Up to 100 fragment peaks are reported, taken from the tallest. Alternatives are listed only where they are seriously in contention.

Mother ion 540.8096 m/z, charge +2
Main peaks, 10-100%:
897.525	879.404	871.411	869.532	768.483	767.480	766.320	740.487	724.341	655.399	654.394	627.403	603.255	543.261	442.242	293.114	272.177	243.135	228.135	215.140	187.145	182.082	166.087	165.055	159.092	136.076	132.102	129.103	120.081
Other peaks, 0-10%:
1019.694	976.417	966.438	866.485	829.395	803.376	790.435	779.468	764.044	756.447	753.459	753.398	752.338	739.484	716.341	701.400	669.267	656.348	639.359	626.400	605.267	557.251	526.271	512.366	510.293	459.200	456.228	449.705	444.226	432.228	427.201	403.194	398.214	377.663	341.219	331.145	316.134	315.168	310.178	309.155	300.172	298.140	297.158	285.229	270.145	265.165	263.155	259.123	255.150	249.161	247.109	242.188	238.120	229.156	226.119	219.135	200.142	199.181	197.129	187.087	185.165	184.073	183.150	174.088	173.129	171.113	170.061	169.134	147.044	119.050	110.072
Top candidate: TIINICLKY 0.99
Chemical formula: C50H85N11O13S | Precursor mass error: -0.2 ppm | Cleavages seen: 6 of 8 | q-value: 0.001 | Protein: Cullin-associated NEDD8-dissociated protein 1 (CAND1, Q86VP6) | Location: 296-304 | Species: Homo sapiens | Neutral mass: 1079.605 Da | Residues whose order the peaks leave open: T1-I2, C6-L7
Peak labels: [(136.076, "immonium Y"), (187.145, "a2"), (182.082, "y1"), (215.140, "b2"), (866.485, "y7"), (310.178, "y2"), (197.129, "b2-H2O"), (526.271, "y4"), (753.398, "y6"), (639.359, "y5")]

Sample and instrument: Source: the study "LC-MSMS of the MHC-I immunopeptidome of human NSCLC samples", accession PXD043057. The biological material was derived from Homo sapiens. Recorded for this sample: material: lung tumor tissue; clinical group: non-small cell lung carcinoma; extract: MHC class I immunoprecipitation (W6/32), eluted peptides. No protease was used to prepare these peptides. The measurements were made on orbitrap.